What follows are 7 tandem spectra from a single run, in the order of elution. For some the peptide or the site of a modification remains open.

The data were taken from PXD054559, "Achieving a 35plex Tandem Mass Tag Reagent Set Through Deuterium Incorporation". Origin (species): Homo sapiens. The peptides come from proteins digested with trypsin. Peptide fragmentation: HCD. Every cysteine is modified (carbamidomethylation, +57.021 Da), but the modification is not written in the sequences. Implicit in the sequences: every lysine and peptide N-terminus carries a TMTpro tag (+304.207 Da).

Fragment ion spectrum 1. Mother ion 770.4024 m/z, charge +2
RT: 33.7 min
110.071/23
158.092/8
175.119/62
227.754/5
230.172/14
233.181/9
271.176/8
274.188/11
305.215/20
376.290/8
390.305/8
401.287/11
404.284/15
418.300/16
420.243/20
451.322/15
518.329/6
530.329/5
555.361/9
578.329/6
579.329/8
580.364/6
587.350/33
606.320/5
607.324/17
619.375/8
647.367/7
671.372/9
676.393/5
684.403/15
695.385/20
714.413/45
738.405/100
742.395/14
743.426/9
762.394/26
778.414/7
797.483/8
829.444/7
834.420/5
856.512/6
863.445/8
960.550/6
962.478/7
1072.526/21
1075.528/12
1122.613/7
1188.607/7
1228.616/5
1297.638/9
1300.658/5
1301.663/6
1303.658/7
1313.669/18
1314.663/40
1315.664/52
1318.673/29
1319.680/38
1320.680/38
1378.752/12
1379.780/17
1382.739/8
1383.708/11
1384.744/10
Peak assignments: [(175.119, "y1 +R"), (401.287, "y3 +LL"), (530.329, "y4 +E"), (778.414, "y6 +TM(+15.99)"), (404.284, "b1 +V"), (518.329, "b2 +N"), (647.367, "b3 +E"), (762.394, "b4 +D"), (863.445, "b5 +T"), (158.092, "y1-NH3"), (271.176, "y2-NH3"), (714.413, "y6-CH4SO"), (829.444, "y7-CH4SO"), (1072.526, "y9-CH4SO"), (1075.528, "b7-CH4SO"), (1188.607, "b8-CH4SO"), (376.290, "a1"), (619.375, "a3"), (738.405, "precursor-CH4SO++"), (305.215, "tag ion")]
Proposed peptide: VNEDTM(+15.99)ELLR
Certainty: low, 60%
Competing matches: VNEDTM(+15.99)ELIR [very low, 35%]
The sequence fits with Ile and with Leu.

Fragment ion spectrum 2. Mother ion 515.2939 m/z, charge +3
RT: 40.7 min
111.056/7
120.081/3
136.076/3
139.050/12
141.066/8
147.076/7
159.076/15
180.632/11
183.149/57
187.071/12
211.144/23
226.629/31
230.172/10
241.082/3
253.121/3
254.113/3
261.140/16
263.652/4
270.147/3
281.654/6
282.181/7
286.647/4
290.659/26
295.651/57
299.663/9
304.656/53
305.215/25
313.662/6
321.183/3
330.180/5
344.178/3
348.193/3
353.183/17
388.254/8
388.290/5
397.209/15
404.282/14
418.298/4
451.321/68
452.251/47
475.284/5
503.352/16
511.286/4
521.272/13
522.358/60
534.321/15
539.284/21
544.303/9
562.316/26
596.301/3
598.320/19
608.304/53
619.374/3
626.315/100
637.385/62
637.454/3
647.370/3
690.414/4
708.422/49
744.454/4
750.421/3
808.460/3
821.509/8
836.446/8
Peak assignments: [(451.321, "y1 +K"), (522.358, "y2 +A"), (637.385, "y3 +D"), (708.422, "y4 +A"), (821.509, "y5 +L"), (452.251, "b1 +M(+15.99)"), (539.284, "b2 +S"), (626.315, "b3 +S"), (836.446, "b5 +PL"), (619.374, "y3-H2O"), (690.414, "y4-H2O"), (475.284, "b2-CH4SO"), (521.272, "b2-H2O"), (562.316, "b3-CH4SO"), (608.304, "b3-H2O"), (511.286, "a2"), (598.320, "a3"), (808.460, "a5"), (159.076, "int AD-CO"), (183.149, "int PL-CO"), (187.071, "int AD"), (211.144, "int PL"), (282.181, "int PLA"), (397.209, "int PLAD"), (305.215, "tag ion")]
Proposed peptide: M(+15.99)SSPLADAK
Certainty: very high, 99%
Intensity explained: 63%

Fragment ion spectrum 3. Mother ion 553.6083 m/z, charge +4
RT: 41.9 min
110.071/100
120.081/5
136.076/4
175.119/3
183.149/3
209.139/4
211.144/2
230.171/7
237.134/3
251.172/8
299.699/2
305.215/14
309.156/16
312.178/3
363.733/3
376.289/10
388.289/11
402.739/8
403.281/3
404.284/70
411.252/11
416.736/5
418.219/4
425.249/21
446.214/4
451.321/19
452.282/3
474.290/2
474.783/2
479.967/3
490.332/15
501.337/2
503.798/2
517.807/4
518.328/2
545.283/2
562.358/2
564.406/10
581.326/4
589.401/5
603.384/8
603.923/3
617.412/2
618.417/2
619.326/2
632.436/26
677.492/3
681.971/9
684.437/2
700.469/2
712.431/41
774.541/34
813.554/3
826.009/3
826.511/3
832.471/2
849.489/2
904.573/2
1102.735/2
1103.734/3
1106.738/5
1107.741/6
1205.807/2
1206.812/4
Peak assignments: [(451.321, "y1 +K"), (564.406, "y2 +L"), (677.492, "y3 +L"), (774.541, "y4 +P"), (603.923, "y5++ +K"), (632.436, "y6++ +G"), (681.971, "y7++ +V"), (904.573, "y11++"), (603.384, "y11+++"), (404.284, "b1 +V"), (501.337, "b2 +P"), (712.431, "b4 +PN"), (849.489, "b5 +H"), (425.249, "b5++"), (474.783, "b6++ +V"), (479.967, "b8+++ +GK"), (832.471, "b5-NH3"), (416.736, "b5-NH3++"), (376.289, "a1"), (684.437, "a4"), (183.149, "int PL-CO"), (209.139, "int HV-CO"), (211.144, "int PL"), (237.134, "int HV"), (309.156, "int PPN"), (446.214, "int PPNH"), (490.332, "int GK"), (545.283, "int PPNHV"), (589.401, "int VGK"), (700.469, "int GKPL"), (110.071, "imm. H"), (305.215, "tag ion")]
Proposed peptide: VPPNHVGKPLLK
Certainty: very high, 99%
Intensity explained: 78%

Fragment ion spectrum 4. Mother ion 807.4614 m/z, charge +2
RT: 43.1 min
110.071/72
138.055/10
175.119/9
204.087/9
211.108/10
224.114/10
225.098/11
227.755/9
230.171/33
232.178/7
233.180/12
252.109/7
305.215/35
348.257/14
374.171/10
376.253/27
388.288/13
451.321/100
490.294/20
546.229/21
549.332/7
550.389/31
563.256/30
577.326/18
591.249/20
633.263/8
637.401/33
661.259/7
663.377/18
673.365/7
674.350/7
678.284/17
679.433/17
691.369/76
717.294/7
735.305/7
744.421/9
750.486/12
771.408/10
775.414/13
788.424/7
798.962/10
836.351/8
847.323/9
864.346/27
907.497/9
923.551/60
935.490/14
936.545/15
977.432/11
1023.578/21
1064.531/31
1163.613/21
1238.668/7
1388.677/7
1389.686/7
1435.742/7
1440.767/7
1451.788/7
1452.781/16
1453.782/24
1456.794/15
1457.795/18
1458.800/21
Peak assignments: [(451.321, "y1 +K"), (550.389, "y2 +V"), (679.433, "y3 +E"), (923.551, "y5 +PF"), (1238.668, "y8 +NSN"), (376.253, "b1 +A"), (490.294, "b2 +N"), (577.326, "b3 +S"), (691.369, "b4 +N"), (788.424, "b5 +P"), (935.490, "b6 +F"), (1064.531, "b7 +E"), (1163.613, "b8 +V"), (673.365, "b4-H2O"), (674.350, "b4-NH3"), (348.257, "a1"), (549.332, "a3"), (663.377, "a4"), (907.497, "a6"), (374.171, "int PFE"), (305.215, "tag ion")]
Proposed peptide: ANSNPFEVK
Certainty: very high, 99%
Intensity explained: 46%

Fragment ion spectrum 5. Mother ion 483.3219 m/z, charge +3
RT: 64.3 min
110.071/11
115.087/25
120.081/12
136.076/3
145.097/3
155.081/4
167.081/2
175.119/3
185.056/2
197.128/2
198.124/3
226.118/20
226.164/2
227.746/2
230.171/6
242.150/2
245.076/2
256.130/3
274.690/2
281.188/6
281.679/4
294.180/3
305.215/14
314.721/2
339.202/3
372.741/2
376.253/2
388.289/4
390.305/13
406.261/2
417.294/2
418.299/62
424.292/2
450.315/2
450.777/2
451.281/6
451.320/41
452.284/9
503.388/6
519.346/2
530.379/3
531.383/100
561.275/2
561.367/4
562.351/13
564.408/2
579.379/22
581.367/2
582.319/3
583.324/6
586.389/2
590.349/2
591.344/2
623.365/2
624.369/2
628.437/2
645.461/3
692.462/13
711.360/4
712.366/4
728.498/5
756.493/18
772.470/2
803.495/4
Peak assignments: [(451.320, "y1 +K"), (226.164, "y1++"), (579.379, "y2 +Q"), (692.462, "y3 +L"), (418.299, "b1 +L"), (531.383, "b2 +L"), (628.437, "b3 +P"), (756.493, "b4 +Q"), (561.367, "y2-H2O"), (562.351, "y2-NH3"), (281.679, "y2-NH3++"), (803.495, "y4-NH3"), (450.777, "y5-NH3++"), (390.305, "a1"), (503.388, "a2"), (728.498, "a4"), (198.124, "int PQ-CO"), (226.118, "int PQ"), (242.150, "int QL"), (339.202, "int LPQ"), (452.284, "int LPQL"), (305.215, "tag ion")]
Proposed peptide: LLPQLQK
Certainty: high, 95%
Intensity explained: 70%

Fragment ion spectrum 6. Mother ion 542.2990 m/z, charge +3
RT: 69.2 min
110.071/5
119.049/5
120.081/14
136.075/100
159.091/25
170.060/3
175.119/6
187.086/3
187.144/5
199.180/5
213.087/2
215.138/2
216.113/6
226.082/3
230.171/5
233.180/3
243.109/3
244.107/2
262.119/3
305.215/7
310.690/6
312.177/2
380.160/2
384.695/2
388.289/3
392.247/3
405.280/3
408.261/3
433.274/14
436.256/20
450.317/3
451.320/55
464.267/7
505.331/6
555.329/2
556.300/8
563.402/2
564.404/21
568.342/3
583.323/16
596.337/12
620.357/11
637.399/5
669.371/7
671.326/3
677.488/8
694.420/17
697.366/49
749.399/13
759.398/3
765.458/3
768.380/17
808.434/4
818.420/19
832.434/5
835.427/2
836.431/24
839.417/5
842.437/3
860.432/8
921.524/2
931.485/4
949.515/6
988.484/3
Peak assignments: [(451.320, "y1 +K"), (637.399, "y2 +W"), (694.420, "y3 +G"), (765.458, "y4 +A"), (436.256, "b1 +M"), (583.323, "b2 +F"), (697.366, "b3 +N"), (860.432, "b4 +Y"), (988.484, "b6 +AG"), (310.690, "y2-NH3++"), (408.261, "a1"), (555.329, "a2"), (669.371, "a3"), (832.434, "a4"), (216.113, "int GW-CO"), (244.107, "int GW"), (262.119, "int FN"), (120.081, "imm. F"), (136.075, "imm. Y"), (159.091, "imm. W"), (305.215, "tag ion")]
Proposed peptide: MFNYAGWK
Certainty: very high, 99%
Intensity explained: 58%

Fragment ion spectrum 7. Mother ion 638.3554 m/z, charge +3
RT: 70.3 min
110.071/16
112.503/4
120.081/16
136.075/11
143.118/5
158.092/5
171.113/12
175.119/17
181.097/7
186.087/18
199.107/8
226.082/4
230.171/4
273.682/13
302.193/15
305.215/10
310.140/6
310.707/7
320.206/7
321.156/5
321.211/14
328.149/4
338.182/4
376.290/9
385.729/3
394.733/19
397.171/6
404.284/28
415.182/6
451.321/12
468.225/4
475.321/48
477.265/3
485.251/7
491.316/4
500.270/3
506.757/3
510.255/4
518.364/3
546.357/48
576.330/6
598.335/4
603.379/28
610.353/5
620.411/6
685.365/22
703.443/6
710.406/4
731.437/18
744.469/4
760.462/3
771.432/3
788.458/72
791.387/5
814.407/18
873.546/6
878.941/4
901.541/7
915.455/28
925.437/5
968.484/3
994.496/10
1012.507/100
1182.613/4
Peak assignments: [(175.119, "y1 +R"), (338.182, "y2 +Y"), (485.251, "y3 +F"), (598.335, "y4 +L"), (685.365, "y5 +S"), (814.407, "y6 +E"), (915.455, "y7 +T"), (1012.507, "y8 +P"), (506.757, "y8++"), (1182.613, "y10 +GL"), (404.284, "b1 +V"), (475.321, "b2 +A"), (546.357, "b3 +A"), (603.379, "b4 +G"), (731.437, "b5 +Q"), (788.458, "b6 +G"), (901.541, "b7 +L"), (158.092, "y1-NH3"), (321.156, "y2-NH3"), (468.225, "y3-NH3"), (994.496, "y8-H2O"), (771.432, "b6-NH3"), (376.290, "a1"), (518.364, "a3"), (703.443, "a5"), (760.462, "a6"), (873.546, "a7"), (143.118, "int GL-CO"), (171.113, "int GL"), (181.097, "int PT-H2O"), (186.087, "int GQ"), (199.107, "int PT"), (310.140, "int PTE-H2O"), (328.149, "int PTE"), (415.182, "int PTES"), (120.081, "imm. F"), (136.075, "imm. Y"), (305.215, "tag ion")]
Proposed peptide: VAAGQGLPTESLFYR
Certainty: very high, 99%
Intensity explained: 77%